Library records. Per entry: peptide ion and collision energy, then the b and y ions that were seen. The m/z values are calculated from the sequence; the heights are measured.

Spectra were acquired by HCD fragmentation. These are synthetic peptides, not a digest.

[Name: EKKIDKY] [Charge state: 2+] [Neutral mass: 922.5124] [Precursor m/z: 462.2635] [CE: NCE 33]
# mass/charge	Height	assignment
182.081	100	y1
666.382	91	y5
310.176	64	y2
742.446	48	b6
425.203	43	y3
538.287	39	y4
371.727	37	b6^2
397.742	25	y6^2
614.351	24	b5
386.240	17	b3
499.324	16	b4
794.477	9	y6
$$$$

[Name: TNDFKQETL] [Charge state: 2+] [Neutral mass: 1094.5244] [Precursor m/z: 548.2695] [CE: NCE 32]
# mass/charge	Height	assignment
216.098	100	b2
132.102	83	y1
331.125	81	b3
880.441	68	y7
233.150	66	y2
863.389	54	b7
618.346	52	y5
765.414	46	y6
734.347	22	b6
478.193	17	b4
490.251	16	y4
964.437	14	b8
606.288	13	b5
432.198	12	b7^2
994.484	11	y8
482.722	5	b8^2
$$$$

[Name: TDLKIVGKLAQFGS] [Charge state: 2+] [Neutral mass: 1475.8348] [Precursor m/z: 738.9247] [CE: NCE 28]
# mass/charge	Height	assignment
906.504	100	y9
571.345	97	b5
630.887	93	y12^2
807.436	86	y8
1019.588	76	y10
670.413	69	b6
574.345	49	y11^2
458.261	41	b4
330.166	39	b3
217.082	34	b2
310.140	32	y3
657.893	31	b12^2
584.358	22	b11^2
438.198	19	y4
686.403	16	b13^2
1167.710	16	b11
1039.651	15	b10
727.435	14	b7
1147.683	13	y11
968.614	12	b9
750.414	11	y7
509.235	10	y5
855.530	9	b8
163.071	7	y2
622.320	6	y6
688.401	6	y13^2
106.050	2	y1
484.811	2	b9^2
1260.767	2	y12
520.329	1	b10^2
$$$$

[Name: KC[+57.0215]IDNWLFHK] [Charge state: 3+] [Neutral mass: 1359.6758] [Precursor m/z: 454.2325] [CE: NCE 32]
# mass/charge	Height	assignment
431.240	100	y3
544.324	90	y4
284.172	84	y2
147.113	40	y1
517.244	37	b4
631.287	37	b5
402.217	21	b3
817.366	21	b6
730.404	17	y5
289.133	13	b2
959.473	11	y7
616.798	7	y9^2
272.666	6	y4^2
365.705	5	y5^2
844.446	5	y6
422.727	2	y6^2
607.792	2	b9^2
$$$$

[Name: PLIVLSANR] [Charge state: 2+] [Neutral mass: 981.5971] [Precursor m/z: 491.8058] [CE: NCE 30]
# mass/charge	Height	assignment
772.468	100	y7
211.144	92	b2
659.383	87	y6
560.315	56	y5
324.228	37	b3
447.231	33	y4
885.552	24	y8
423.297	14	b4
360.199	6	y3
175.119	3	y1
536.381	3	b5
289.162	1	y2
$$$$

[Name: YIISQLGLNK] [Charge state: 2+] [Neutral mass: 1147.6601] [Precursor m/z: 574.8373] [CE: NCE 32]
# mass/charge	Height	assignment
872.520	100	y8
759.436	60	y7
277.155	52	b2
431.261	19	y4
544.345	17	y5
261.156	13	y2
672.404	9	y6
985.604	7	y9
147.113	6	y1
374.240	5	y3
390.239	2	b3
477.271	2	b4
605.329	1	b5
$$$$

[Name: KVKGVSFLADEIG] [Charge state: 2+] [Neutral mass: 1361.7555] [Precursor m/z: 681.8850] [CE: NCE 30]
# mass/charge	Height	assignment
587.827	100	b11^2
1174.647	92	b11
523.306	76	b10^2
189.123	39	y2
859.540	30	b8
930.577	27	b9
1045.604	24	b10
512.355	19	b5
644.369	19	b12^2
746.456	16	b7
356.266	9	b3
228.171	8	b2
430.274	8	b8^2
465.792	6	b9^2
599.388	6	b6
318.166	4	y3
1007.504	4	y10
413.287	3	b4
617.314	3	y6
$$$$

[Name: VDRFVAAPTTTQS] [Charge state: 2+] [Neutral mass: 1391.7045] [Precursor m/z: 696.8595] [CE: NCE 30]
# mass/charge	Height	assignment
759.415	100	b7
688.378	32	b6
634.304	24	y6
957.515	21	b9
1058.563	17	b10
335.156	7	y3
479.261	6	b9^2
705.341	5	y7
428.737	4	b8^2
436.204	4	y4
371.204	3	b3
$$$$

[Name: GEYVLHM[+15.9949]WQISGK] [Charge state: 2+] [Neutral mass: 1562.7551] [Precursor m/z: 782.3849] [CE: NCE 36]
# mass/charge	Height	assignment
350.135	100	b3
291.166	83	y3
204.134	43	y2
147.113	39	y1
187.071	38	b2
699.346	27	b6
404.250	26	y4
449.203	24	b4
718.388	23	y6
846.381	11	b7
501.745	9	y8^2
1002.483	9	y8
532.309	8	y5
865.424	8	y7
1160.519	7	b9
1115.567	6	y9
562.287	5	b5
1032.461	5	b8
$$$$

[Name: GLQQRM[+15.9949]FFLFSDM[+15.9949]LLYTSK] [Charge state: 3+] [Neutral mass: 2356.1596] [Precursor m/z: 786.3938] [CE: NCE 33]
# mass/charge	Height	assignment
498.256	100	y4
1073.518	77	y9
1024.503	67	b8
335.193	65	y3
1137.587	55	b9
611.340	51	y5
1220.587	50	y10
234.145	42	y2
877.435	38	b7
512.755	34	b8^2
986.486	30	y8
871.459	23	y7
439.221	21	b7^2
730.366	20	b6
147.113	18	y1
1333.671	15	y11
171.113	14	b2
569.297	13	b9^2
1284.656	12	b10
583.331	11	b5
299.171	7	b3
365.687	7	b6^2
610.797	7	y10^2
743.861	6	b12^2
817.379	5	b13^2
1062.518	5	b17^2
1030.005	3	y16^2
292.169	2	b5^2
427.230	2	b4
436.233	2	y7^2
642.832	2	b10^2
686.348	2	b11^2
965.976	2	y15^2
$$$$

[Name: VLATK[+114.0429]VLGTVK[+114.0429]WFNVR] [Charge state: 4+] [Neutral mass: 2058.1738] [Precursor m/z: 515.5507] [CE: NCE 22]
# mass/charge	Height	assignment
616.348	100	y14^3
610.830	80	y9^2
667.372	48	y10^2
213.160	37	b2
721.378	28	y5
716.907	25	y11^2
535.299	23	y4
726.451	22	b6
654.042	21	y15^3
627.382	20	b5
482.262	17	y6^2
388.230	15	y3
420.271	13	b7^2
508.968	13	b12^3
363.729	11	b6^2
582.320	11	y8^2
531.796	8	y7^2
592.669	8	y13^3
963.516	8	y6
175.119	6	y1
445.251	6	y10^3
837.976	6	y12^2
284.197	5	b3
274.187	4	y2
385.245	4	b4
478.273	4	y11^3
314.195	3	b5^2
446.942	3	b11^3
499.306	3	b9^2
558.986	3	y12^3
448.782	2	b8^2
$$$$